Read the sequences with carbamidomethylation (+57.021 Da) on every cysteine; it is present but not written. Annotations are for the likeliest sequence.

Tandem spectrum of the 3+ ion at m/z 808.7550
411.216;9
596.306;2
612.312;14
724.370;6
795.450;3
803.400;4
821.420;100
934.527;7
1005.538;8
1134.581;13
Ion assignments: 724.370 y6, 821.420 y7, 411.216 y7 2+, 1005.538 y9, 1134.581 y10, 803.400 y7-H2O, 795.450 b8-H2O
Candidate peptides:
- GSNVLQTIYSGAVEAIPSSFDLR | toss-up, 60%
Neutral mass: 2423.243 Da

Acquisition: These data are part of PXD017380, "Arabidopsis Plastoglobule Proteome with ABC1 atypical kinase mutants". Organism: Arabidopsis thaliana. Experimental condition: strain: Col-0; time: 2.5 weeks growth; medium: soil, 16 hour photoperiod. The digest was prepared with trypsin. Data acquired on Q Exactive.